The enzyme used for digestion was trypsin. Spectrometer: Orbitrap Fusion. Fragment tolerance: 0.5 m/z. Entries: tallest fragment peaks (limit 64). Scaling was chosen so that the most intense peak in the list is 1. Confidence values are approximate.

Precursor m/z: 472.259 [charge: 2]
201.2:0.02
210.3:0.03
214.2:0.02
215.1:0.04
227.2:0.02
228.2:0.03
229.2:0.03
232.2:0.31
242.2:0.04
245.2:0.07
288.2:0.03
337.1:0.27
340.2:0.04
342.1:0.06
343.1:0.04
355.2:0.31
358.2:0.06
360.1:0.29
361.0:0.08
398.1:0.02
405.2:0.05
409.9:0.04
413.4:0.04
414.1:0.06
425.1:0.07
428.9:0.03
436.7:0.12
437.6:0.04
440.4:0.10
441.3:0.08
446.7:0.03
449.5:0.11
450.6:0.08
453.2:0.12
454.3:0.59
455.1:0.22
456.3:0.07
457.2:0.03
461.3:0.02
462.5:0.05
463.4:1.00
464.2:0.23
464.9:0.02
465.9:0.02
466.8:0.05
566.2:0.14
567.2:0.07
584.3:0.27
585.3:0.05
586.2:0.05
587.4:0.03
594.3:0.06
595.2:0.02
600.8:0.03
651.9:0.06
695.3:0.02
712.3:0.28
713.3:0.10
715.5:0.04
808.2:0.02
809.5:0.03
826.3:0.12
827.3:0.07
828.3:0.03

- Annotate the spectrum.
  463.4 p-H2O++, 232.2 y2, 360.1 y3, 712.3 b6, 584.3 b5, 566.2 b5-H2O, 453.2 b4-H2O, 826.3 b7, 713.3 b6 iso1, 361.0 y3 iso1, 827.3 b7 iso1, 567.2 b5-H2O iso1, 358.2 b3, 342.1 y3-H2O, 585.3 b5 iso1, 215.1 y2-NH3, 340.2 b3-H2O, 214.2 y2-H2O, 695.3 b6-NH3

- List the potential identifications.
    EVELLQNV (prob. 99%)